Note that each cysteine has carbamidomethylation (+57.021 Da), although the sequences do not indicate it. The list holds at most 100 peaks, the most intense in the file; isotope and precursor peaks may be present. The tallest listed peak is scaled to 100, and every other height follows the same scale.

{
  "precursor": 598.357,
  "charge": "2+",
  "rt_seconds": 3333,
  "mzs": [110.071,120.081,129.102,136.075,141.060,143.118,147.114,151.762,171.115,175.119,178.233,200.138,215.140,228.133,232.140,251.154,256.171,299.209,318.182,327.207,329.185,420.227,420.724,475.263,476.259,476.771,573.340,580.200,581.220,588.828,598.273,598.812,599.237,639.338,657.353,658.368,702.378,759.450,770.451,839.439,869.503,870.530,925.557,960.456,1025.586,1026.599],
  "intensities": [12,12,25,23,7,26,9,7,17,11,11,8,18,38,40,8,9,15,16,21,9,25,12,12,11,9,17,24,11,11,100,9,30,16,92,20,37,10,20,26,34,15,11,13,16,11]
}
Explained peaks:
147.114  y1
318.182  y3
657.353  y6
329.185  y6^2
770.451  y7
869.503  y8
1025.586  y10
171.115  b2
228.133  b3
327.207  b4
129.102  y1-18
639.338  y6-18
143.118  a2
200.138  a3
299.209  a4
256.171  internal-VGV
Peptide: AVGVVLPELNGK - 99%
Chemical formula: C54H94N14O16; Calculated monoisotopic mass: 1194.6972 Da; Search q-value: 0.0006; Measured neutral mass: 1194.699 Da; Order not shown by the fragments: A1-V2, P7-L9, N10-G11

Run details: Sample details: organism: Paraescarpia echinospica with endosymbiont; material: trophosome; setting: deep-sea cold seep. The digesting enzyme was trypsin. MS/MS acquired on LTQ Orbitrap.